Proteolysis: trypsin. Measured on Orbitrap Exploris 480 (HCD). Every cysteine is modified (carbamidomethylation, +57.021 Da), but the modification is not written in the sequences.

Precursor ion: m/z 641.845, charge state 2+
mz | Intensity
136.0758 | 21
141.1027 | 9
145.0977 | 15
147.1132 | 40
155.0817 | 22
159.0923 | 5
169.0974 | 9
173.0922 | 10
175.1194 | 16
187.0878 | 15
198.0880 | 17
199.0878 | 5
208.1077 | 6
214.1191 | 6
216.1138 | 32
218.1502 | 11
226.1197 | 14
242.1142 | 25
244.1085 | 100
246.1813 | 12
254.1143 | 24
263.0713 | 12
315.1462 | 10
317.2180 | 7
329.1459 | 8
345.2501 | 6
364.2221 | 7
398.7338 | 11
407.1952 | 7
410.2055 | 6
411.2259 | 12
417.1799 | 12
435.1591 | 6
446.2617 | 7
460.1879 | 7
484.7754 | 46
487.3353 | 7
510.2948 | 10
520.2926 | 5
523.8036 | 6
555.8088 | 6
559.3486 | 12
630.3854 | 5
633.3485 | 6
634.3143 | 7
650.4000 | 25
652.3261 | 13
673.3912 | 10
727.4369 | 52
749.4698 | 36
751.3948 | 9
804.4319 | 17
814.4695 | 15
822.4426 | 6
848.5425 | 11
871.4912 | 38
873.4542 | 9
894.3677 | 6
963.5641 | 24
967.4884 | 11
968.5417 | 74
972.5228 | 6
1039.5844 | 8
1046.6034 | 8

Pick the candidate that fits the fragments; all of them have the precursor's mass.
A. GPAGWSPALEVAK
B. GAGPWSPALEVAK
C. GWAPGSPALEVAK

Answer: C
How many b and y ions match? 11 for A, 9 for B and 16 for C.

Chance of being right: 0.99
Peak labels: {"y1": 147.1132, "y2": 218.1502, "y3": 317.2180, "y4": 446.2617, "y5": 559.3486, "y6": 630.3854, "y7": 727.4369, "y7++": 364.2221, "y8": 814.4695, "y9": 871.4912, "y10": 968.5417, "y10++": 484.7754, "y11": 1039.5844, "y11++": 520.2926, "b2": 244.1085, "b3": 315.1462, "y8-H2O++": 398.7338, "a2": 216.1138, "int. AP-CO": 141.1027, "int. PG": 155.0817, "int. AP": 169.0974, "int. APG": 226.1197, "int. PGS": 242.1142, "int. PGSPA": 410.2055, "int. PALE": 411.2259, "int. PALEV": 510.2948, "immonium W": 159.0923}